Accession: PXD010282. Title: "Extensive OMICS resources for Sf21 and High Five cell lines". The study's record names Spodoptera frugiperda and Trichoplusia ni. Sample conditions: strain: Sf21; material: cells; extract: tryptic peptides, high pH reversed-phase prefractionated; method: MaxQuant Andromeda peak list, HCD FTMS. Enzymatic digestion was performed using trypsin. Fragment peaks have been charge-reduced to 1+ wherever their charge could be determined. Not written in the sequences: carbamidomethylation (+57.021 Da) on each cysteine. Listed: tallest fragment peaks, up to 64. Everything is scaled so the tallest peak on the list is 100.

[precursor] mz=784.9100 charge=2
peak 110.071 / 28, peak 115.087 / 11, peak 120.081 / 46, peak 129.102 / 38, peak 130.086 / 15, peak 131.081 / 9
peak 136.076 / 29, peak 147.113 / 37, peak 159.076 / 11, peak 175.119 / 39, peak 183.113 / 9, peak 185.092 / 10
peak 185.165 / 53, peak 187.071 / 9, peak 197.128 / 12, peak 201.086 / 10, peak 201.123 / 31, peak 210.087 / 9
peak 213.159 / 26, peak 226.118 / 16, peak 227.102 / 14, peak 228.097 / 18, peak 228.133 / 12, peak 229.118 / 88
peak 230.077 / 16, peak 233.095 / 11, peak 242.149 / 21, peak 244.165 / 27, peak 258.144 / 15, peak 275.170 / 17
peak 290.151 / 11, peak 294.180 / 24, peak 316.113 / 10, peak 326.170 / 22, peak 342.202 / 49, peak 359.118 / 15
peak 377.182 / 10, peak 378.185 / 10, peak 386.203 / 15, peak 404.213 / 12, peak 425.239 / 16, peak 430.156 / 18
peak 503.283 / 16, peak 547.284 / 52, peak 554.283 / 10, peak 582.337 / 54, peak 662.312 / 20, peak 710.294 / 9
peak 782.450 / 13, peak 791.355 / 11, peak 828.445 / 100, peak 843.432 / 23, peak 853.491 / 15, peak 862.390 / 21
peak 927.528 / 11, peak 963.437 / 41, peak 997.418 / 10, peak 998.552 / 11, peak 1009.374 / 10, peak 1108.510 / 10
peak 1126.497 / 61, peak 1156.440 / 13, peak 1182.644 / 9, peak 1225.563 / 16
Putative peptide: VLNDEAVPEVVEQK (99%)
Formula: C68H113N17O25
Calculated monoisotopic mass: 1567.8094 Da
Cleavages seen: 7 of 13
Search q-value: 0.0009
Organism: Spodoptera frugiperda
Peak identities:
peak 110.071 / 28 <n/a>, peak 115.087 / 11 <n/a>, peak 120.081 / 46 <n/a>, peak 129.102 / 38 <y1-H2O>, peak 130.086 / 15 <y1-NH3>, peak 131.081 / 9 <n/a>
peak 136.076 / 29 <n/a>, peak 147.113 / 37 <y1>, peak 159.076 / 11 <n/a>, peak 175.119 / 39 <n/a>, peak 183.113 / 9 <n/a>, peak 185.092 / 10 <n/a>
peak 185.165 / 53 <a2>, peak 187.071 / 9 <n/a>, peak 197.128 / 12 <n/a>, peak 201.086 / 10 <n/a>, peak 201.123 / 31 <n/a>, peak 210.087 / 9 <n/a>
peak 213.159 / 26 <b2>, peak 226.118 / 16 <n/a>, peak 227.102 / 14 <n/a>, peak 228.097 / 18 <n/a>, peak 228.133 / 12 <n/a>, peak 229.118 / 88 <n/a>
peak 230.077 / 16 <n/a>, peak 233.095 / 11 <n/a>, peak 242.149 / 21 <n/a>, peak 244.165 / 27 <n/a>, peak 258.144 / 15 <y2-NH3>, peak 275.170 / 17 <y2>
peak 290.151 / 11 <n/a>, peak 294.180 / 24 <n/a>, peak 316.113 / 10 <internal DEA>, peak 326.170 / 22 <internal VPE>, peak 342.202 / 49 <n/a>, peak 359.118 / 15 <internal NDE>
peak 377.182 / 10 <n/a>, peak 378.185 / 10 <n/a>, peak 386.203 / 15 <y3-H2O>, peak 404.213 / 12 <y3>, peak 425.239 / 16 <internal VPEV>, peak 430.156 / 18 <internal NDEA>
peak 503.283 / 16 <y4>, peak 547.284 / 52 <n/a>, peak 554.283 / 10 <internal PEVVE>, peak 582.337 / 54 <n/a>, peak 662.312 / 20 <n/a>, peak 710.294 / 9 <n/a>
peak 782.450 / 13 <n/a>, peak 791.355 / 11 <n/a>, peak 828.445 / 100 <y7>, peak 843.432 / 23 <n/a>, peak 853.491 / 15 <n/a>, peak 862.390 / 21 <n/a>
peak 927.528 / 11 <n/a>, peak 963.437 / 41 <n/a>, peak 997.418 / 10 <n/a>, peak 998.552 / 11 <y9>, peak 1009.374 / 10 <n/a>, peak 1108.510 / 10 <n/a>
peak 1126.497 / 61 <n/a>, peak 1156.440 / 13 <n/a>, peak 1182.644 / 9 <n/a>, peak 1225.563 / 16 <n/a>